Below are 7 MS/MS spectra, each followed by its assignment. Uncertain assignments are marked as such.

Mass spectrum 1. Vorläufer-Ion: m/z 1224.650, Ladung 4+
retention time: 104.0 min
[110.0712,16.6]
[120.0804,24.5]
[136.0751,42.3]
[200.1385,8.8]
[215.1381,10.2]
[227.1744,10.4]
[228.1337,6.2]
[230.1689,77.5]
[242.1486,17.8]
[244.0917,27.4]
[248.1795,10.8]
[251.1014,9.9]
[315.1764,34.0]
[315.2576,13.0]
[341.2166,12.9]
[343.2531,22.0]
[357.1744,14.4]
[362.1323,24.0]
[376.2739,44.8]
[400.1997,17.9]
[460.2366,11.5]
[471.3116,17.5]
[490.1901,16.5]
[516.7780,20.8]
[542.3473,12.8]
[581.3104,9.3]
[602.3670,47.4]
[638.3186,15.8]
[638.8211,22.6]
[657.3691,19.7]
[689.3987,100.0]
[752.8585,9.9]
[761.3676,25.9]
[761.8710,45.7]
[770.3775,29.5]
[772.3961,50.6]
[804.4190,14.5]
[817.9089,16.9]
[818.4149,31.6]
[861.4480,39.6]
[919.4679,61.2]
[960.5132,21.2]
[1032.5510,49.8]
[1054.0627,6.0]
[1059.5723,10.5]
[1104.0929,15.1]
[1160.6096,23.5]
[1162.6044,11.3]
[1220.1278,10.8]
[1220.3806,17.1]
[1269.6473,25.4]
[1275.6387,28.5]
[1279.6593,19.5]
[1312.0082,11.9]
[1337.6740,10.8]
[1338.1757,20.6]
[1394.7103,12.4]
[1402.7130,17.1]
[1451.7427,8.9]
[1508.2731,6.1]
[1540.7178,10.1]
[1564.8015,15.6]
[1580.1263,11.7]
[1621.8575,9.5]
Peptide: (+229.16)-LQADDFLQDYTLLINILHSEDLGK(+229.16)DVEFEVVGDSPEK(+229.16) isolated at M+3 (confidence 0.45); (+229.16)-LQADDFLQDYTLLIN(+0.98)ILHSEDLGK(+229.16)DVEFEVVGDSPEK(+229.16) isolated at M+2 (confidence 0.45)
Either deamidation, or the instrument picked a heavier isotope.
Peak labels under the best match: 110.0712 imm. H, 120.0804 imm. F, 136.0751 imm. Y, 200.1385 internal IN-CO, 215.1381 internal TL, 227.1744 internal LL, 228.1337 internal IN, 230.1689 whole tag, 242.1486 internal LQ, 244.0917 internal QD, 315.2576 a1, 341.2166 internal LIN, 343.2531 b1, 357.1744 internal LQD, 376.2739 y1, 471.3116 b2, 542.3473 b3, 602.3670 y3, 657.3691 b4, 689.3987 y4, 772.3961 b5, 804.4190 y5, 861.4480 y6, 919.4679 b6, 960.5132 y7, 1032.5510 b7, 1059.5723 y8, 1160.6096 b8, 1275.6387 b9, 1337.6740 y20++, 1338.1757 y20++ isotope

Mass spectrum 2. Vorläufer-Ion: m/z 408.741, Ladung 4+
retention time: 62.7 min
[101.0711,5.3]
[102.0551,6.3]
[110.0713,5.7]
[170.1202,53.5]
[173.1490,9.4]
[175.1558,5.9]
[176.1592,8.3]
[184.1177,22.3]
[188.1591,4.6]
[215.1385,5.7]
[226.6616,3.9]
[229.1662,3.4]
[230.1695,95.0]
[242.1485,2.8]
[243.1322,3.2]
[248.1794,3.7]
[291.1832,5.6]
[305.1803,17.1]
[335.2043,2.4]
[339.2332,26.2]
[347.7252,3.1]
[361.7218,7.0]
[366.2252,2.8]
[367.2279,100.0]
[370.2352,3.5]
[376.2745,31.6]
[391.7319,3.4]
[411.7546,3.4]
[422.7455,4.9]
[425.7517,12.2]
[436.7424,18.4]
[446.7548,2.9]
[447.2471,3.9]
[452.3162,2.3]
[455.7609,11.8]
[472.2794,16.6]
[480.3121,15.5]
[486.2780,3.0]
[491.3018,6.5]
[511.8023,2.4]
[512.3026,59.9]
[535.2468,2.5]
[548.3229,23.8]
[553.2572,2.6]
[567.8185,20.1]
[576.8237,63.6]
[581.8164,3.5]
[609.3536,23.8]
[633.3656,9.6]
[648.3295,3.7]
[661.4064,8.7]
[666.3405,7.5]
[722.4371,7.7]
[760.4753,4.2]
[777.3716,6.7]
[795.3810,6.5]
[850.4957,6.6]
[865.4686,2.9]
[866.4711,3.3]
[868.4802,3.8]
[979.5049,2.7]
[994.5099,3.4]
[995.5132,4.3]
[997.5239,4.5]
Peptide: no confident match

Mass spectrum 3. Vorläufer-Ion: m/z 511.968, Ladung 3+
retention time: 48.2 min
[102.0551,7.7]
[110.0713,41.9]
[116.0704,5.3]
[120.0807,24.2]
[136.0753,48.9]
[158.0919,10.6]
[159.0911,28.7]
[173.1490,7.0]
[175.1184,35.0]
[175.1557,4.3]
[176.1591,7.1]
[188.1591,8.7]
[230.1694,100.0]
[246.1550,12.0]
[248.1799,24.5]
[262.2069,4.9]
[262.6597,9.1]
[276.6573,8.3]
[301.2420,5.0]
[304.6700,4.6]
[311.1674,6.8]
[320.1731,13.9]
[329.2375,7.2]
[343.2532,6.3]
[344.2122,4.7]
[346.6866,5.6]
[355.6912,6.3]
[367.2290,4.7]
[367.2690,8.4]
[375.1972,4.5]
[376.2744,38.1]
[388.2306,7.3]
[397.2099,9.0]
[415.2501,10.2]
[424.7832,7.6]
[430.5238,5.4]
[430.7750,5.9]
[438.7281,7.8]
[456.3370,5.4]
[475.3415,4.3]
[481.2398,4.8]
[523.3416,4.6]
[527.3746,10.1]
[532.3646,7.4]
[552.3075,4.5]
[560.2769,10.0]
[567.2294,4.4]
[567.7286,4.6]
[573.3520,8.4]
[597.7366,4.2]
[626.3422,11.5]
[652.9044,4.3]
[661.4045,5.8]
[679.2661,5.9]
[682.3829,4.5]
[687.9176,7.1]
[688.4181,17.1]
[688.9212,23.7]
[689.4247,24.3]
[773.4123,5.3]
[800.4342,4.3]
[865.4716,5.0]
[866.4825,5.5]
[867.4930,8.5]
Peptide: (+229.16)-HTSAFVEGVK(+229.16) isolated at M+1 (confidence 0.85)
Peak labels: 102.0551 imm. E, 110.0713 imm. H, 120.0807 imm. F, 230.1694 whole tag, 304.6700 b4-H2O++, 367.2290 b1, 376.2744 y1, 475.3415 y2, 532.3646 y3, 626.3422 b4, 661.4045 y4, 773.4123 b5

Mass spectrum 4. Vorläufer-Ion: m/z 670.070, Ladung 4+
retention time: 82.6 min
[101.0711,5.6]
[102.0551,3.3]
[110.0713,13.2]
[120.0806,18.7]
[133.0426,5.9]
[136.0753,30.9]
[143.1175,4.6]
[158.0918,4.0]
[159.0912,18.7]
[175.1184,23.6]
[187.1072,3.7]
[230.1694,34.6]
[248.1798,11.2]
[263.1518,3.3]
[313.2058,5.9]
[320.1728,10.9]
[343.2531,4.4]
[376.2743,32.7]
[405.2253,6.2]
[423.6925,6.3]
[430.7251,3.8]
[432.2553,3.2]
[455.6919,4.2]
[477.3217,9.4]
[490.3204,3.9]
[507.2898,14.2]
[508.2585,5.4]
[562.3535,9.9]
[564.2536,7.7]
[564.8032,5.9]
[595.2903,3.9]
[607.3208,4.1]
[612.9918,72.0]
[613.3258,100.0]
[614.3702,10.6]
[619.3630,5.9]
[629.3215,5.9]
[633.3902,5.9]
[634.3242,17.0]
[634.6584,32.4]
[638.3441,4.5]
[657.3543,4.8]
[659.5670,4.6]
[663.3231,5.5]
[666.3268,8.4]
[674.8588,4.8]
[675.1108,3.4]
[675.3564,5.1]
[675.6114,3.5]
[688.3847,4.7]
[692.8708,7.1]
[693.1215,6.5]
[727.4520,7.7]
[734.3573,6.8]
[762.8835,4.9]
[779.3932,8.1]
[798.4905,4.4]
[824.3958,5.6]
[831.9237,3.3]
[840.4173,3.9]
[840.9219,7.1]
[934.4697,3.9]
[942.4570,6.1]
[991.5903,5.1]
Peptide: (+229.16)-FIEC(+57.02)YIAEQNM(+15.99)VSIAVGC(+57.02)ATR (confidence 0.85)
Peak labels: 101.0711 imm. Q, 102.0551 imm. E, 120.0806 imm. F, 133.0426 imm. C(cam), 136.0753 imm. Y, 158.0918 y1-NH3, 175.1184 y1, 230.1694 whole tag, 490.3204 b2, 564.2536 y5, 619.3630 b3, 663.3231 y6, 734.3573 y7, 779.3932 b4, 934.4697 y9, 942.4570 b5

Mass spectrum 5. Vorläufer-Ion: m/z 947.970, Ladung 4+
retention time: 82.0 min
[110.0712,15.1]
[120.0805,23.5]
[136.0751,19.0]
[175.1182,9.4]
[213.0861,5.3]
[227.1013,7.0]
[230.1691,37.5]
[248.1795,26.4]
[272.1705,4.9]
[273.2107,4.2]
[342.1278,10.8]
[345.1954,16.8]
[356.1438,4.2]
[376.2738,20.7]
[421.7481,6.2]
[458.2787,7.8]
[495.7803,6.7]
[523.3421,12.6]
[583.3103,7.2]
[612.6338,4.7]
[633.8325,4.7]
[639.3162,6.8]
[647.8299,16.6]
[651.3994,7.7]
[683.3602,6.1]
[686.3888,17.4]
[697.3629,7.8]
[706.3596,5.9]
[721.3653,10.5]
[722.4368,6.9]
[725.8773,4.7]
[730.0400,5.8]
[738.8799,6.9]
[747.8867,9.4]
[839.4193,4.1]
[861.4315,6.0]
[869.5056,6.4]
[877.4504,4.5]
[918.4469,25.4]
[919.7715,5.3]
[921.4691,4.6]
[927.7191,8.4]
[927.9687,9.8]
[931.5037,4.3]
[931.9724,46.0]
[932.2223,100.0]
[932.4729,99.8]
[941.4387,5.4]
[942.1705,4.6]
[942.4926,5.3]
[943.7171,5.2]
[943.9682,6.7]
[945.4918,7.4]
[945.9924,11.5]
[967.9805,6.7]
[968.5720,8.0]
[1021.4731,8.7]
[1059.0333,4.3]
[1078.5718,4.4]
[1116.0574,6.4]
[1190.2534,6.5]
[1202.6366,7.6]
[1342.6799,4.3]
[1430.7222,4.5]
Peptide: (+229.16)-DLIDRHGEEVTPEDVLSAAM(+15.99)YPDVFAQFK(+229.16) + a sodium ion in place of a proton (+21.982 Da) (site open) (confidence 0.90)
Peak labels: 110.0712 imm. H, 120.0805 imm. F, 136.0751 imm. Y, 230.1691 whole tag, 342.1278 internal PED, 345.1954 b1, 376.2738 y1, 421.7481 b5++, 458.2787 b2, 523.3421 y2, 583.3103 b8++, 612.6338 b14+++, 639.3162 b9-NH3++, 647.8299 b9++, 651.3994 y3, 686.3888 b4, 697.3629 b10++, 722.4368 y4, 738.8799 b11-H2O++, 747.8867 b11++, 869.5056 y5, 918.4469 b14++, 927.9687 y14++, 931.9724 precursor-CH4SO++++, 932.2223 precursor-CH4SO++++ isotope, 932.4729 precursor-CH4SO++++ 2nd isotope, 943.7171 precursor-NH3++++, 943.9682 precursor-NH3++++ isotope, 967.9805 b15++, 968.5720 y6, 1059.0333 b17-H2O++, 1202.6366 y8

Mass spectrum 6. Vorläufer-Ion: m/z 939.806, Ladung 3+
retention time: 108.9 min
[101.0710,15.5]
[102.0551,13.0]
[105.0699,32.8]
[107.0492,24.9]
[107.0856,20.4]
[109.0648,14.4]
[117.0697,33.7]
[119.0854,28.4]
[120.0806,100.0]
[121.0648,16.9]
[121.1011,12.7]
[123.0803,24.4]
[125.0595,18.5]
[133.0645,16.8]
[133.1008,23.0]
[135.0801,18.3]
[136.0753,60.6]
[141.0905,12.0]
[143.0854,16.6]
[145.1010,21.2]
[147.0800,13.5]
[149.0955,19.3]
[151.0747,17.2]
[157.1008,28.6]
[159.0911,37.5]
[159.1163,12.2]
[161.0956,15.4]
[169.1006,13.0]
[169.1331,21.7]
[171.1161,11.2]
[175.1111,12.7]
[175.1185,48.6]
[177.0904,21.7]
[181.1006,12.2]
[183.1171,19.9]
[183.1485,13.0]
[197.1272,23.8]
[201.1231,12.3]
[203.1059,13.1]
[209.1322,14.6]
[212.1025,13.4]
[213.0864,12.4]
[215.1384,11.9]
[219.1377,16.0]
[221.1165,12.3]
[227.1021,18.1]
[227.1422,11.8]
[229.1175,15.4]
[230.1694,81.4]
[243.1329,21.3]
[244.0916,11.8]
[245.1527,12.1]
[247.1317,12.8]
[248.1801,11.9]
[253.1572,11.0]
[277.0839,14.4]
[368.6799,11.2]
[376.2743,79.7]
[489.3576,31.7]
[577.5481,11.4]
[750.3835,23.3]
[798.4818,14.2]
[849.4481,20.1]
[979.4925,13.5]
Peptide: (+229.16)-ASPC(+57.02)LPTASDMGYHLNIRGELER isolated at M+1 (confidence 0.25); (+229.16)-EDYLVEAM(+15.99)EILELYC(+57.02)DLLLAR isolated at M+1 (confidence 0.25)
More than one sequence is compatible with the scan.
Peak labels under the best match: 102.0551 imm. E, 136.0753 imm. Y, 175.1185 y1, 230.1694 whole tag

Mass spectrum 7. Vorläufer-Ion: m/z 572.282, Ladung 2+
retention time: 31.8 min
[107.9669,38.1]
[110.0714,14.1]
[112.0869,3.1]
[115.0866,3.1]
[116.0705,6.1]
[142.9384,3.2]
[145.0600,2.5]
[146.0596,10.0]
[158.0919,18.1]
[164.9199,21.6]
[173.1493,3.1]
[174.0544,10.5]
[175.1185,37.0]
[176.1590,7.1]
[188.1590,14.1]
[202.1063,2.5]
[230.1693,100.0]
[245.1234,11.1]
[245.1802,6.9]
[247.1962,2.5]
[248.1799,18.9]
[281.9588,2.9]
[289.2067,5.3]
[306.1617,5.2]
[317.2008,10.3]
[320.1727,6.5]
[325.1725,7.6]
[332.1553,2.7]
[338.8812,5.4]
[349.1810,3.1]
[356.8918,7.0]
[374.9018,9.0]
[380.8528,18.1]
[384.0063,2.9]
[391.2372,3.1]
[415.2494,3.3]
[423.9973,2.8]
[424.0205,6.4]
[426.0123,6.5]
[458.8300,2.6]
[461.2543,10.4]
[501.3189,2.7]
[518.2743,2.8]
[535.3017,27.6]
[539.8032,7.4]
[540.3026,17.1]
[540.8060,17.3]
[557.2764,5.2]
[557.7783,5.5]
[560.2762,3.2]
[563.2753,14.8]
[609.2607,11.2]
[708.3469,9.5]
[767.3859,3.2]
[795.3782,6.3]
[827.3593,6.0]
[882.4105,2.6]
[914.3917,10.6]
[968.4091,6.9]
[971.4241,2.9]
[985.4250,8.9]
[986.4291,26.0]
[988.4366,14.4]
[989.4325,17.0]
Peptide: (+229.16)-SGSGW(+3.99)SSSR (confidence 0.90)
Peak labels: 112.0869 imm. R-NH3, 158.0919 y1-NH3, 175.1185 y1, 230.1693 whole tag, 245.1234 y2-NH3, 289.2067 a1, 317.2008 b1, 332.1553 y3-NH3, 349.1810 y3, 461.2543 b3, 518.2743 b4, 563.2753 precursor-H2O++, 609.2607 y5-NH3, 708.3469 b5, 767.3859 a6, 795.3782 b6, 827.3593 y8, 882.4105 b7

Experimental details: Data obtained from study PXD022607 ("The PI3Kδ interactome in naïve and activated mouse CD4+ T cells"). The sample is from Mus musculus. Sample conditions: material: CD4+ T cell blasts; extract: streptavidin affinity purification; mixed: p110δ-AviTag vs control pull-down, unstimulated vs TCR-stimulated. The digest was prepared with trypsin. Acquired on Q Exactive Plus with HCD.